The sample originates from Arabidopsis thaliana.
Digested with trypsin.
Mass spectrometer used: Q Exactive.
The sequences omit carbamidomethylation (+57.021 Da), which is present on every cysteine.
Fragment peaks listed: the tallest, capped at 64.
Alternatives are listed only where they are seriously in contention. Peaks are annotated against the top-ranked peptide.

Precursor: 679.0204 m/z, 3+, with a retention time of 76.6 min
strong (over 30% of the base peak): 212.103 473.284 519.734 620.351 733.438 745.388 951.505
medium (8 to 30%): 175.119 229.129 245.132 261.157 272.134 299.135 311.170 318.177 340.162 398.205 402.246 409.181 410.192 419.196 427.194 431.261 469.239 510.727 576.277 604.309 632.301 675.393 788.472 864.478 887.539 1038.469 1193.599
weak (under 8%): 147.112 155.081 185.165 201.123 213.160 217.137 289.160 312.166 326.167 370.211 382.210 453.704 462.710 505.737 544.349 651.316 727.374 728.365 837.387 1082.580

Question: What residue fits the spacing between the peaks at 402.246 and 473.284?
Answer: A gap of 71.038 fits alanine (A), residue mass 71.037.

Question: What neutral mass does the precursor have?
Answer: (m/z − 1.00728) × 3 = 2034.039 Da.

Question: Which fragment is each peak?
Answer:
175.119 y1 +R
289.160 y2 +N
402.246 y3 +L
473.284 y4 +A
620.351 y5 +F
733.438 y6 +L
864.478 y7 +M
951.505 y8 +S
1193.599 y11 +GGQ
299.135 b3 +SPN
398.205 b4 +V
469.239 b5 +A
632.301 b6 +Y
745.388 b7 +L
272.134 y2-NH3
727.374 b7-H2O
728.365 b7-NH3
370.211 a4
604.309 a6
155.081 internal-PG
212.103 internal-PN
217.137 internal-ML-CO
245.132 internal-ML
261.157 internal-LF
311.170 internal-PNV
340.162 internal-PGGQ
382.210 internal-PNVA
427.194 internal-PGGQS

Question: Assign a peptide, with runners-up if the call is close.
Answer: SPNVAYLPGGQSMLFALNR (99%)

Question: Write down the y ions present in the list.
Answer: y1, y2, y3, y4, y5, y6, y7, y8 and y11.